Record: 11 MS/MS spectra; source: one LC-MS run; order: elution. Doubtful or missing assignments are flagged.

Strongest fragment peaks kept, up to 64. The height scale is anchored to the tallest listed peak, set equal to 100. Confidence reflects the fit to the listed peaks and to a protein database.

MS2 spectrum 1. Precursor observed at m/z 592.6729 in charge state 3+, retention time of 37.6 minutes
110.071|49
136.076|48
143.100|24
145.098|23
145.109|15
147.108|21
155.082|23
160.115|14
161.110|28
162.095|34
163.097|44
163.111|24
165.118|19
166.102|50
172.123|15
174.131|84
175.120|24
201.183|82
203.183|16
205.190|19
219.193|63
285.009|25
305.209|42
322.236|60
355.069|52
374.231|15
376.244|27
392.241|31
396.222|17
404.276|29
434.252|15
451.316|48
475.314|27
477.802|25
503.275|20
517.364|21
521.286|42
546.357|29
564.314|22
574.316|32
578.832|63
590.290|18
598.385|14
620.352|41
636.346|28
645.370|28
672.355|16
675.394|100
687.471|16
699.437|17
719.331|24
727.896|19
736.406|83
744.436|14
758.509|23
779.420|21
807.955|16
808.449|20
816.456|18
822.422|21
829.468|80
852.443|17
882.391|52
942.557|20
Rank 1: [+304.2054]-SLN[+0.9840]SDRVTFK[+304.2054], fairly confident
Mass error: -3.9 ppm
Backbone bonds with an ion: 7 of 9
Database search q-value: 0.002
From protein: Antithrombin-III (SERPINC1, P41361)
Location: 427-436
Stretches of unproven order: S4-D5, R6-V7
Peak labels:
110.071|49 (?)
136.076|48 (?)
143.100|24 (?)
145.098|23 (?)
145.109|15 (?)
147.108|21 (?)
155.082|23 (?)
160.115|14 (?)
161.110|28 (?)
162.095|34 (?)
163.097|44 (?)
163.111|24 (?)
165.118|19 (?)
166.102|50 (?)
172.123|15 (?)
174.131|84 (?)
175.120|24 (?)
201.183|82 (?)
203.183|16 (?)
205.190|19 (?)
219.193|63 (?)
285.009|25 (?)
305.209|42 (whole tag)
322.236|60 (?)
355.069|52 (?)
374.231|15 (?)
376.244|27 (?)
392.241|31 (b1+)
396.222|17 (?)
404.276|29 (?)
434.252|15 (?)
451.316|48 (y1+)
475.314|27 (?)
477.802|25 (y5++)
503.275|20 (?)
517.364|21 (?)
521.286|42 (?)
546.357|29 (?)
564.314|22 (?)
574.316|32 (?)
578.832|63 (y7++)
590.290|18 (?)
598.385|14 (y2+)
620.352|41 (b3+)
636.346|28 (y8++)
645.370|28 (?)
672.355|16 (?)
675.394|100 (?)
687.471|16 (?)
699.437|17 (y3+)
719.331|24 (?)
727.896|19 (?)
736.406|83 (?)
744.436|14 (?)
758.509|23 (?)
779.420|21 (?)
807.955|16 (?)
808.449|20 (?)
816.456|18 (?)
822.422|21 (b5+)
829.468|80 (?)
852.443|17 (?)
882.391|52 (?)
942.557|20 (?)

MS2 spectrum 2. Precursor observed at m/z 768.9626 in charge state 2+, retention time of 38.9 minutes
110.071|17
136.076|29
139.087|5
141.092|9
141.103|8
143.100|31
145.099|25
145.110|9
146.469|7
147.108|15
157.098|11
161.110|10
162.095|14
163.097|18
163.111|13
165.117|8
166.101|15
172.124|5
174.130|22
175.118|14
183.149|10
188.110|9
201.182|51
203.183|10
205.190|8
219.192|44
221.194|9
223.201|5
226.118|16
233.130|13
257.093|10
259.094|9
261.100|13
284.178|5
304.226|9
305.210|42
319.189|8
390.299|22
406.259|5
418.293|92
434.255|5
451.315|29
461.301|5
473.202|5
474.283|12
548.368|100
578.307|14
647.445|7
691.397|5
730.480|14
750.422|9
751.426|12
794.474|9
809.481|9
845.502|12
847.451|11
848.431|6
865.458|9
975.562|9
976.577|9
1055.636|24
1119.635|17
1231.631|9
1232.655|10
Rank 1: [+304.2054]-IPLN[+0.9840]M[+15.9949]VPK[+304.2054], fairly confident
Mass error: -6.5 ppm
Backbone bonds with an ion: 5 of 7
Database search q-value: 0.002
From protein: Complement component 5 (C5, A0A0F6QMJ3)
Location: 963-970
Stretches of unproven order: P2-N4
Peak labels:
110.071|17 (?)
136.076|29 (?)
139.087|5 (?)
141.092|9 (?)
141.103|8 (?)
143.100|31 (?)
145.099|25 (?)
145.110|9 (?)
146.469|7 (?)
147.108|15 (?)
157.098|11 (?)
161.110|10 (?)
162.095|14 (?)
163.097|18 (?)
163.111|13 (?)
165.117|8 (?)
166.101|15 (?)
172.124|5 (?)
174.130|22 (?)
175.118|14 (?)
183.149|10 (?)
188.110|9 (?)
201.182|51 (?)
203.183|10 (?)
205.190|8 (?)
219.192|44 (?)
221.194|9 (?)
223.201|5 (?)
226.118|16 (?)
233.130|13 (?)
257.093|10 (?)
259.094|9 (?)
261.100|13 (?)
284.178|5 (?)
304.226|9 (?)
305.210|42 (whole tag)
319.189|8 (?)
390.299|22 (a1+)
406.259|5 (?)
418.293|92 (b1+)
434.255|5 (?)
451.315|29 (y1+)
461.301|5 (?)
473.202|5 (internal-PLN[+0.9840]M[+15.9949])
474.283|12 (?)
548.368|100 (y2+)
578.307|14 (?)
647.445|7 (y3+)
691.397|5 (?)
730.480|14 (?)
750.422|9 (?)
751.426|12 (?)
794.474|9 (y4+)
809.481|9 (?)
845.502|12 (y5-CH4SO+)
847.451|11 (?)
848.431|6 (?)
865.458|9 (?)
975.562|9 (?)
976.577|9 (?)
1055.636|24 (y7-CH4SO+)
1119.635|17 (y7+)
1231.631|9 (?)
1232.655|10 (?)

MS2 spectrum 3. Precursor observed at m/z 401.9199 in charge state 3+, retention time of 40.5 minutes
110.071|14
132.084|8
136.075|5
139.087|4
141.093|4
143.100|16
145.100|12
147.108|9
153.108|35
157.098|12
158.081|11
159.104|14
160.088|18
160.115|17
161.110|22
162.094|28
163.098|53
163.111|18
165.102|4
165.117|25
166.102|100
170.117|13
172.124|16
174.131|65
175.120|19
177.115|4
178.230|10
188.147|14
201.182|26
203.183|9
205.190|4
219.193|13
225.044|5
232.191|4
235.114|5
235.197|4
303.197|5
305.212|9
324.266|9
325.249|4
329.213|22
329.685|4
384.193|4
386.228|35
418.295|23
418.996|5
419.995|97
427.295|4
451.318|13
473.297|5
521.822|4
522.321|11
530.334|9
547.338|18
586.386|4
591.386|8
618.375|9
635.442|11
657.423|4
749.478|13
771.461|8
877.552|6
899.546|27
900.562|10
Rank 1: [+304.2054]-LEALQR[+14.0157]R, tentative
Peak labels:
110.071|14 (?)
132.084|8 (?)
136.075|5 (?)
139.087|4 (?)
141.093|4 (?)
143.100|16 (?)
145.100|12 (?)
147.108|9 (?)
153.108|35 (?)
157.098|12 (?)
158.081|11 (?)
159.104|14 (?)
160.088|18 (?)
160.115|17 (?)
161.110|22 (?)
162.094|28 (?)
163.098|53 (?)
163.111|18 (?)
165.102|4 (?)
165.117|25 (?)
166.102|100 (?)
170.117|13 (?)
172.124|16 (?)
174.131|65 (?)
175.120|19 (y1+)
177.115|4 (?)
178.230|10 (?)
188.147|14 (?)
201.182|26 (?)
203.183|9 (?)
205.190|4 (?)
219.193|13 (?)
225.044|5 (?)
232.191|4 (?)
235.114|5 (?)
235.197|4 (?)
303.197|5 (?)
305.212|9 (whole tag)
324.266|9 (?)
325.249|4 (?)
329.213|22 (y5++)
329.685|4 (?)
384.193|4 (?)
386.228|35 (?)
418.295|23 (b1+)
418.996|5 (?)
419.995|97 (?)
427.295|4 (?)
451.318|13 (?)
473.297|5 (y3+)
521.822|4 (?)
522.321|11 (?)
530.334|9 (?)
547.338|18 (b2+)
586.386|4 (y4+)
591.386|8 (?)
618.375|9 (b3+)
635.442|11 (?)
657.423|4 (y5+)
749.478|13 (?)
771.461|8 (?)
877.552|6 (?)
899.546|27 (?)
900.562|10 (?)

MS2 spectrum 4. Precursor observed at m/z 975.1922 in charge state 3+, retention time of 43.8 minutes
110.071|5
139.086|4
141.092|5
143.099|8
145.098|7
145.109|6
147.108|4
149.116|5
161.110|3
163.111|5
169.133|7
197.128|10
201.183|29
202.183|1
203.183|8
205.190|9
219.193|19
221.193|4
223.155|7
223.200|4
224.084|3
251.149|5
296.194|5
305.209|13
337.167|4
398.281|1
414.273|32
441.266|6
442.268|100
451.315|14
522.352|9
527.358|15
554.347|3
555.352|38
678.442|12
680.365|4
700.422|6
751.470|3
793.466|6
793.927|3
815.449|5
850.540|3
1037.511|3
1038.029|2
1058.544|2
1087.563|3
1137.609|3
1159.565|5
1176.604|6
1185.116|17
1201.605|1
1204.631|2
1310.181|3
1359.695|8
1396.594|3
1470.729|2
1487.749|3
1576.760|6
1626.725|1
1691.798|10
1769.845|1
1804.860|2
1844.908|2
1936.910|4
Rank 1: [+304.2054]-HIPVVTQGSNVQSLTQDDGVAK[+304.2054] + a sodium ion in place of a proton (+21.982 Da) (site open), fairly confident
From protein: Complement C3 (C3, Q2UVX4)
Location: 385-406
Peak labels:
110.071|5 (immonium H)
139.086|4 (?)
141.092|5 (?)
143.099|8 (?)
145.098|7 (?)
145.109|6 (?)
147.108|4 (?)
149.116|5 (?)
161.110|3 (?)
163.111|5 (?)
169.133|7 (internal-PV-CO)
197.128|10 (internal-PV)
201.183|29 (?)
202.183|1 (?)
203.183|8 (?)
205.190|9 (?)
219.193|19 (?)
221.193|4 (?)
223.155|7 (?)
223.200|4 (?)
224.084|3 (?)
251.149|5 (?)
296.194|5 (internal-PVV)
305.209|13 (whole tag)
337.167|4 (?)
398.281|1 (?)
414.273|32 (a1+)
441.266|6 (?)
442.268|100 (b1+)
451.315|14 (y1+)
522.352|9 (y2+)
527.358|15 (a2+)
554.347|3 (?)
555.352|38 (b2+)
678.442|12 (y4+)
680.365|4 (?)
700.422|6 (?)
751.470|3 (b4+)
793.466|6 (y5+)
793.927|3 (?)
815.449|5 (?)
850.540|3 (b5+)
1037.511|3 (y17++)
1038.029|2 (?)
1058.544|2 (?)
1087.563|3 (?)
1137.609|3 (?)
1159.565|5 (?)
1176.604|6 (y20-NH3++)
1185.116|17 (y20++)
1201.605|1 (b20++)
1204.631|2 (?)
1310.181|3 (?)
1359.695|8 (y10+)
1396.594|3 (?)
1470.729|2 (y11-NH3+)
1487.749|3 (y11+)
1576.760|6 (?)
1626.725|1 (?)
1691.798|10 (?)
1769.845|1 (?)
1804.860|2 (?)
1844.908|2 (y15+)
1936.910|4 (?)

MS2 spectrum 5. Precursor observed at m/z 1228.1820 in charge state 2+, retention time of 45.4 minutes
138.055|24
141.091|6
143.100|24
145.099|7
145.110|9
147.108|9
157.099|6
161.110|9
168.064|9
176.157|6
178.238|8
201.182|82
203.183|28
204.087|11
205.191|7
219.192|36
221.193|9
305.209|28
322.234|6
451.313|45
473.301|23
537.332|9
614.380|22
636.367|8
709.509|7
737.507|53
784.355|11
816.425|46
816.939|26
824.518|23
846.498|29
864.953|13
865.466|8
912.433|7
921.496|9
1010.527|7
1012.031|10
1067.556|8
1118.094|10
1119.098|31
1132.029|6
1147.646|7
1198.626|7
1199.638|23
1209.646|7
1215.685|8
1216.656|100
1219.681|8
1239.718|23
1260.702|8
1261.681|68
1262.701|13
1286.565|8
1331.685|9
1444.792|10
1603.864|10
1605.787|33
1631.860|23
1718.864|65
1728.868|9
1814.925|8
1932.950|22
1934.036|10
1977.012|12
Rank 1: [+304.2054]-K[+304.2054]IC[+58.0055]LDQQNPLYK[+304.2054] + a sodium ion in place of a proton (+21.982 Da) (site open), tentative
Peak labels:
138.055|24 (?)
141.091|6 (?)
143.100|24 (?)
145.099|7 (?)
145.110|9 (?)
147.108|9 (?)
157.099|6 (?)
161.110|9 (?)
168.064|9 (?)
176.157|6 (?)
178.238|8 (?)
201.182|82 (?)
203.183|28 (?)
204.087|11 (?)
205.191|7 (?)
219.192|36 (?)
221.193|9 (?)
305.209|28 (?)
322.234|6 (?)
451.313|45 (y1+)
473.301|23 (?)
537.332|9 (?)
614.380|22 (y2+)
636.367|8 (?)
709.509|7 (a1+)
737.507|53 (b1+)
784.355|11 (?)
816.425|46 (b8++)
816.939|26 (?)
824.518|23 (y4+)
846.498|29 (?)
864.953|13 (b9++)
865.466|8 (?)
912.433|7 (?)
921.496|9 (b10++)
1010.527|7 (?)
1012.031|10 (?)
1067.556|8 (?)
1118.094|10 (?)
1119.098|31 (?)
1132.029|6 (?)
1147.646|7 (?)
1198.626|7 (?)
1199.638|23 (?)
1209.646|7 (?)
1215.685|8 (?)
1216.656|100 (?)
1219.681|8 (parent-NH3++)
1239.718|23 (?)
1260.702|8 (?)
1261.681|68 (b5+)
1262.701|13 (?)
1286.565|8 (?)
1331.685|9 (y8+)
1444.792|10 (y9+)
1603.864|10 (a8+)
1605.787|33 (y10+)
1631.860|23 (b8+)
1718.864|65 (y11+)
1728.868|9 (?)
1814.925|8 (?)
1932.950|22 (?)
1934.036|10 (?)
1977.012|12 (?)

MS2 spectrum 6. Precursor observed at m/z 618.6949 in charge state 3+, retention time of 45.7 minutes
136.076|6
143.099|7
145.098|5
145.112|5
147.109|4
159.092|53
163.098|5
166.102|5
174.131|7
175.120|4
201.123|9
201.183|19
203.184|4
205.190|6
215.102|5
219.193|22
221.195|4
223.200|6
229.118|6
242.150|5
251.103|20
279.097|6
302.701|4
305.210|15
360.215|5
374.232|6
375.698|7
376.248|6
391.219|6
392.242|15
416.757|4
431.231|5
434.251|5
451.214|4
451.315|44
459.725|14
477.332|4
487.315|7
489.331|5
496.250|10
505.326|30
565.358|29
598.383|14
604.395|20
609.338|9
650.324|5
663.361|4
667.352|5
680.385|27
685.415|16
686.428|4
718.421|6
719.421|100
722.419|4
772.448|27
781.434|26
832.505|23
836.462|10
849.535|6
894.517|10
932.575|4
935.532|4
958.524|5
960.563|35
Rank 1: [+304.2054]-SLVDLQLTN[+0.9840]NK[+304.2054], fairly confident
Mass error: -4.9 ppm
Backbone bonds with an ion: 10 of 10
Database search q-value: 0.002
From protein: Lumican (LUM, Q05443)
Location: 142-152
Stretches of unproven order: none
Peak labels:
136.076|6 (?)
143.099|7 (?)
145.098|5 (?)
145.112|5 (?)
147.109|4 (?)
159.092|53 (?)
163.098|5 (?)
166.102|5 (?)
174.131|7 (?)
175.120|4 (?)
201.123|9 (internal-DL-CO)
201.183|19 (?)
203.184|4 (?)
205.190|6 (?)
215.102|5 (internal-VD)
219.193|22 (?)
221.195|4 (?)
223.200|6 (?)
229.118|6 (internal-DL)
242.150|5 (internal-LQ)
251.103|20 (?)
279.097|6 (?)
302.701|4 (?)
305.210|15 (whole tag)
360.215|5 (?)
374.232|6 (?)
375.698|7 (?)
376.248|6 (?)
391.219|6 (y4++)
392.242|15 (b1+)
416.757|4 (?)
431.231|5 (?)
434.251|5 (?)
451.214|4 (?)
451.315|44 (y1+)
459.725|14 (?)
477.332|4 (a2+)
487.315|7 (b2-H2O+)
489.331|5 (?)
496.250|10 (?)
505.326|30 (b2+)
565.358|29 (y2+)
598.383|14 (?)
604.395|20 (b3+)
609.338|9 (?)
650.324|5 (?)
663.361|4 (y3-NH3+)
667.352|5 (?)
680.385|27 (y3+)
685.415|16 (?)
686.428|4 (?)
718.421|6 (?)
719.421|100 (b4+)
722.419|4 (?)
772.448|27 (?)
781.434|26 (y4+)
832.505|23 (b5+)
836.462|10 (?)
849.535|6 (?)
894.517|10 (y5+)
932.575|4 (?)
935.532|4 (?)
958.524|5 (?)
960.563|35 (b6+)

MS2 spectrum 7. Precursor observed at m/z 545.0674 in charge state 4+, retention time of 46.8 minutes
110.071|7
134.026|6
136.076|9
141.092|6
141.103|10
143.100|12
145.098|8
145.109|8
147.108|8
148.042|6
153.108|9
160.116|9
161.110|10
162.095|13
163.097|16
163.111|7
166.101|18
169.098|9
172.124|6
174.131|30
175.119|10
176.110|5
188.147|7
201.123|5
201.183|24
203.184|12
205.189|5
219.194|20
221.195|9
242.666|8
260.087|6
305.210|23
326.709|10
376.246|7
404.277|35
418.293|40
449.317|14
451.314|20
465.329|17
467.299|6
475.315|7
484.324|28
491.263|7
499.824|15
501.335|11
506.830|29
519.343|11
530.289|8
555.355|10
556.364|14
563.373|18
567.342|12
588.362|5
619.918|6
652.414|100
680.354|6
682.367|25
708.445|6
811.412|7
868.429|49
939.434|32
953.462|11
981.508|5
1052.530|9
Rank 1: not identified

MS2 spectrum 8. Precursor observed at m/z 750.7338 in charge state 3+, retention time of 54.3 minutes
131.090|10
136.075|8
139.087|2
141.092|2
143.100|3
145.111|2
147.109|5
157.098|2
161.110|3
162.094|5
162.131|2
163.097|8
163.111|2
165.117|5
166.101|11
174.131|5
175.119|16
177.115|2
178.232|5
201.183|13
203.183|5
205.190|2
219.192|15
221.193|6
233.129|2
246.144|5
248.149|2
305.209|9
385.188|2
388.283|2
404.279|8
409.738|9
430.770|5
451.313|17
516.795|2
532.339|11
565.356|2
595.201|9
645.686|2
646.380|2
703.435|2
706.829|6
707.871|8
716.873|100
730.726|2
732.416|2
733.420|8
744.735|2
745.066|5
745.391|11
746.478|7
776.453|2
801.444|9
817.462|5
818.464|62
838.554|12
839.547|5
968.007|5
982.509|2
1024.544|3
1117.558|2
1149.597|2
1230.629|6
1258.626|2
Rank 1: [+304.2054]-RLEDPSSEGDGILGPIIR + a sodium ion in place of a proton (+21.982 Da) (site open), doubtful
Peak labels:
131.090|10 (?)
136.075|8 (?)
139.087|2 (?)
141.092|2 (?)
143.100|3 (?)
145.111|2 (?)
147.109|5 (?)
157.098|2 (?)
161.110|3 (?)
162.094|5 (?)
162.131|2 (?)
163.097|8 (?)
163.111|2 (?)
165.117|5 (?)
166.101|11 (?)
174.131|5 (?)
175.119|16 (y1+)
177.115|2 (?)
178.232|5 (?)
201.183|13 (?)
203.183|5 (?)
205.190|2 (?)
219.192|15 (?)
221.193|6 (?)
233.129|2 (?)
246.144|5 (?)
248.149|2 (?)
305.209|9 (?)
385.188|2 (?)
388.283|2 (?)
404.279|8 (?)
409.738|9 (b4++)
430.770|5 (?)
451.313|17 (?)
516.795|2 (y10++)
532.339|11 (?)
565.356|2 (?)
595.201|9 (internal-PSSEGD[+21.9819])
645.686|2 (?)
646.380|2 (?)
703.435|2 (b3+)
706.829|6 (b10++)
707.871|8 (y14-H2O++)
716.873|100 (y14++)
730.726|2 (?)
732.416|2 (?)
733.420|8 (?)
744.735|2 (parent-H2O+++)
745.066|5 (parent-NH3+++)
745.391|11 (?)
746.478|7 (?)
776.453|2 (?)
801.444|9 (b4-NH3+)
817.462|5 (?)
818.464|62 (b4+)
838.554|12 (y8+)
839.547|5 (?)
968.007|5 (?)
982.509|2 (?)
1024.544|3 (?)
1117.558|2 (?)
1149.597|2 (?)
1230.629|6 (y12-H2O+)
1258.626|2 (b9-NH3+)

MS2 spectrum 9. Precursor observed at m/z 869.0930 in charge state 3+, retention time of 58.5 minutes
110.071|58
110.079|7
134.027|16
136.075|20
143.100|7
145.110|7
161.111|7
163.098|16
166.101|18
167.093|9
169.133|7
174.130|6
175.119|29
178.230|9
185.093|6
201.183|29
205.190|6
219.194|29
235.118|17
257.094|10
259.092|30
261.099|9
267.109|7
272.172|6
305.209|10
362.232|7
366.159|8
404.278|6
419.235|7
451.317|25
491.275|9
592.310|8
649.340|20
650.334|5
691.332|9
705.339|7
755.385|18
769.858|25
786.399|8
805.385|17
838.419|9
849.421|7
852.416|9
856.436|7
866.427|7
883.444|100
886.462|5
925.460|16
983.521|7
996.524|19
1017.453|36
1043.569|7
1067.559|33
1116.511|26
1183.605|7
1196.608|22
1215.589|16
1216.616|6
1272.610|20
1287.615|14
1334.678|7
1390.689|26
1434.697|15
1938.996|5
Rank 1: [+304.2054]-GETYTC[+58.0055]VVGHEALPHMVTE[+14.0157]R, doubtful
Peak labels:
110.071|58 (immonium H)
110.079|7 (?)
134.027|16 (?)
136.075|20 (immonium Y)
143.100|7 (?)
145.110|7 (?)
161.111|7 (?)
163.098|16 (?)
166.101|18 (?)
167.093|9 (?)
169.133|7 (?)
174.130|6 (?)
175.119|29 (y1+)
178.230|9 (?)
185.093|6 (?)
201.183|29 (?)
205.190|6 (?)
219.194|29 (?)
235.118|17 (internal-PH)
257.094|10 (?)
259.092|30 (?)
261.099|9 (?)
267.109|7 (internal-HE)
272.172|6 (?)
305.209|10 (?)
362.232|7 (b1+)
366.159|8 (internal-PHM)
404.278|6 (?)
419.235|7 (?)
451.317|25 (?)
491.275|9 (b2+)
592.310|8 (?)
649.340|20 (y5+)
650.334|5 (?)
691.332|9 (?)
705.339|7 (b10++)
755.385|18 (b4+)
769.858|25 (b11++)
786.399|8 (y6+)
805.385|17 (b12++)
838.419|9 (b5-H2O+)
849.421|7 (?)
852.416|9 (?)
856.436|7 (b5+)
866.427|7 (y7-NH3+)
883.444|100 (y7+)
886.462|5 (?)
925.460|16 (?)
983.521|7 (?)
996.524|19 (y8+)
1017.453|36 (b6+)
1043.569|7 (?)
1067.559|33 (y9+)
1116.511|26 (b7+)
1183.605|7 (?)
1196.608|22 (y10+)
1215.589|16 (b8+)
1216.616|6 (?)
1272.610|20 (b9+)
1287.615|14 (?)
1334.678|7 (?)
1390.689|26 (y12+)
1434.697|15 (?)
1938.996|5 (?)

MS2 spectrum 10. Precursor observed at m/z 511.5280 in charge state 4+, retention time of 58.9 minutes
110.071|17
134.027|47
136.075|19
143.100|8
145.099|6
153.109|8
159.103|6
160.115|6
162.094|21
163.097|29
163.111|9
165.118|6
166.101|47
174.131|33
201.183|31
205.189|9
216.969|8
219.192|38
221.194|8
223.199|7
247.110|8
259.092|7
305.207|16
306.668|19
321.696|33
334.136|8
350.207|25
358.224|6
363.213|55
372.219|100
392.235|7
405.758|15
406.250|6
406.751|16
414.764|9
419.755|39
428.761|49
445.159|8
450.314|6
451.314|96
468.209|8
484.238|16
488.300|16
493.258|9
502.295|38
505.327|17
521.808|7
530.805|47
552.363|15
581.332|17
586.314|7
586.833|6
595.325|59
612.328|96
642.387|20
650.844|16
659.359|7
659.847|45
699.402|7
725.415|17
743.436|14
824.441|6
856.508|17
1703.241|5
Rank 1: no reliable match

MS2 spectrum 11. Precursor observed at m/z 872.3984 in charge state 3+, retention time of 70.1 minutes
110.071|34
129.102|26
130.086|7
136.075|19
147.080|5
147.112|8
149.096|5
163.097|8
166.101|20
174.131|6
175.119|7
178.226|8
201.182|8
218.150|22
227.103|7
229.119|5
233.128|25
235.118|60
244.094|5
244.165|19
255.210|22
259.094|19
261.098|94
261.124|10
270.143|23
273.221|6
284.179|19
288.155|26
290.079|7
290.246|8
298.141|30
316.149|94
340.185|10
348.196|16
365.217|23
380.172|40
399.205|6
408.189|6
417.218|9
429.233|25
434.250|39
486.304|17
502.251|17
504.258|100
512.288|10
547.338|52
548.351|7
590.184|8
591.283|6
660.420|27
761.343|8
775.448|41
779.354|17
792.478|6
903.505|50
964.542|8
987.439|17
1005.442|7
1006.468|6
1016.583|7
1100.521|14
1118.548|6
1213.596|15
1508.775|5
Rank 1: [+304.2054]-ELLDQLAGFSDYMHTHGC[+58.0055]ES, leaning
Peak labels:
110.071|34 (immonium H)
129.102|26 (?)
130.086|7 (?)
136.075|19 (immonium Y)
147.080|5 (?)
147.112|8 (?)
149.096|5 (?)
163.097|8 (?)
166.101|20 (?)
174.131|6 (?)
175.119|7 (?)
178.226|8 (?)
201.182|8 (?)
218.150|22 (?)
227.103|7 (?)
229.119|5 (?)
233.128|25 (?)
235.118|60 (?)
244.094|5 (?)
244.165|19 (?)
255.210|22 (?)
259.094|19 (?)
261.098|94 (?)
261.124|10 (?)
270.143|23 (?)
273.221|6 (?)
284.179|19 (?)
288.155|26 (?)
290.079|7 (?)
290.246|8 (?)
298.141|30 (?)
316.149|94 (?)
340.185|10 (?)
348.196|16 (?)
365.217|23 (?)
380.172|40 (?)
399.205|6 (?)
408.189|6 (?)
417.218|9 (?)
429.233|25 (?)
434.250|39 (b1+)
486.304|17 (?)
502.251|17 (?)
504.258|100 (?)
512.288|10 (?)
547.338|52 (b2+)
548.351|7 (?)
590.184|8 (y5+)
591.283|6 (?)
660.420|27 (b3+)
761.343|8 (?)
775.448|41 (b4+)
779.354|17 (?)
792.478|6 (?)
903.505|50 (b5+)
964.542|8 (?)
987.439|17 (?)
1005.442|7 (?)
1006.468|6 (?)
1016.583|7 (b6+)
1100.521|14 (?)
1118.548|6 (?)
1213.596|15 (?)
1508.775|5 (?)

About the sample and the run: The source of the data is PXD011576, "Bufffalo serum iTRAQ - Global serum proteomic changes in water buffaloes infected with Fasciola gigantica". Sample: Bos taurus. Recorded for this sample: material: serum; extract: abundant protein depletion (ProteoMiner), tryptic peptides. Digested with trypsin. Which instrument and fragmentation? LTQ Orbitrap and HCD.